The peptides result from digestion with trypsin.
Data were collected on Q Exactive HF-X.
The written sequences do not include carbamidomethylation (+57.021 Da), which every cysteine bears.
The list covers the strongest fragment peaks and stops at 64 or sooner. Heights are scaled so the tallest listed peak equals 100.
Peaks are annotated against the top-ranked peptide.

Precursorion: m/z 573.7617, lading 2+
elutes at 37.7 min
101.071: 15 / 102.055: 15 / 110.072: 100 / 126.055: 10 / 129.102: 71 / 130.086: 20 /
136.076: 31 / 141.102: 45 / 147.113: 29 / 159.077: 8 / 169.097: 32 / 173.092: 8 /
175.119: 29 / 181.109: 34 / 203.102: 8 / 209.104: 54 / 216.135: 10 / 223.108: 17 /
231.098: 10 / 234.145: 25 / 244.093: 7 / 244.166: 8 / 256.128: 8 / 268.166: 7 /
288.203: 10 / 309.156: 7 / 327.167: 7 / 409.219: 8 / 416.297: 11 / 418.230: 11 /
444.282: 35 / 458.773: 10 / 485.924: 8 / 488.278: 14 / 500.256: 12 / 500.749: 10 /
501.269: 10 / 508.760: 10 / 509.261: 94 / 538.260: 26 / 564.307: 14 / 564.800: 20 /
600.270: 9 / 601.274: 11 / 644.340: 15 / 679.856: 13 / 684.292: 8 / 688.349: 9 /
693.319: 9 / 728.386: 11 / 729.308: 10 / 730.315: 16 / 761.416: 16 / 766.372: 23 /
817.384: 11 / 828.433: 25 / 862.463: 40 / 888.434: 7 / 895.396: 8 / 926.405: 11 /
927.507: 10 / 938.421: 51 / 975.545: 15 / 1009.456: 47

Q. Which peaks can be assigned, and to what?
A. y1 +R 175.119, y3 +AY 409.219, y4 +E 538.260, y6 +ID 766.372, y8 +GD 938.421, y9 +A 1009.456, b2 +HA 209.104, a2 181.109, int(AGD) 244.093, imm(E) 102.055, imm(H) 110.072, imm(Y) 136.076

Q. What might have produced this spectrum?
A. HAGDIDEAYR
Est. probability: 99%
Other candidates: n/a

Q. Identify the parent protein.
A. N-alpha-acetyltransferase 15, NatA auxiliary subunit (DPMN_159697, A0A9D4IN35, Dreissena polymorpha), residues 285 to 294.

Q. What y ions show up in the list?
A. y1, y3, y4, y6, y8 and y9.